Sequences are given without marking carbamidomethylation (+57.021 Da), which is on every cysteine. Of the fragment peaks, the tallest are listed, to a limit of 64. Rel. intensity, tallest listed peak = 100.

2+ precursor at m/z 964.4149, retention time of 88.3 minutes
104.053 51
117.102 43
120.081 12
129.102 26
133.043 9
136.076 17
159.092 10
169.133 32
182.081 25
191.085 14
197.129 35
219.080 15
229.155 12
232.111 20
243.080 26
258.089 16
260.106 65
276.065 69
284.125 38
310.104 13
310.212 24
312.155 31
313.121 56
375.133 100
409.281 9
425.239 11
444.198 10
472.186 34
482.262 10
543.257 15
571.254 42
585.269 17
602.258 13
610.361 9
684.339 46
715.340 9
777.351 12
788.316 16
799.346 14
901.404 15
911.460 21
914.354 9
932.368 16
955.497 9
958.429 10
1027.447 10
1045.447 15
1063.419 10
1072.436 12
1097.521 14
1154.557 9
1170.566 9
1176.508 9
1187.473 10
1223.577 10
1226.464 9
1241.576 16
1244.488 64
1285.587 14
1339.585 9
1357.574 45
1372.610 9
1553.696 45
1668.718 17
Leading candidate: VCDPVLGDKWDGEGSMY (0.99)
Molecular formula: C83H122N20O29S2
Calculated monoisotopic mass: 1926.8128 Da
Intensity explained: 67%
Bond coverage: 11 of 16
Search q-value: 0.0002
From protein: Pyridoxal kinase (PDXK, O00764)
Precursor neutral mass: 1926.815 Da
Order taken from the database: V1-C2, K9-W10, G12-S15
Marked peaks: 375.133: b3, 276.065: CD internal, 260.106: b2, 1244.488: y11, 313.121: y2, 104.053: Imm-M, 684.339: b6, 1357.574: y12, 1553.696: y14, 571.254: b5, 197.129: PV internal, 472.186: b4, 169.133: PV-CO internal, 312.155: DPV internal, 182.081: y1, 310.212: PVL internal, 232.111: a2, 1668.718: y15, 136.076: Imm-Y, 543.257: a5, 219.080: SM internal, 799.346: b15-H2O++, 191.085: SM-CO internal, 1285.587: b11, 1072.436: y9, 777.351: y14++, 425.239: DPVL internal, 482.262: PVLGD internal, 159.092: Imm-W, 1187.473: y10, 133.043: Imm-C(cam), 1170.566: b10

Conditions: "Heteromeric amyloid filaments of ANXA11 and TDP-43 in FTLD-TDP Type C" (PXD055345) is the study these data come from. This sample is of Homo sapiens origin. The peptides result from digestion with chymotrypsin. How were the spectra acquired? On Q Exactive Plus, using HCD.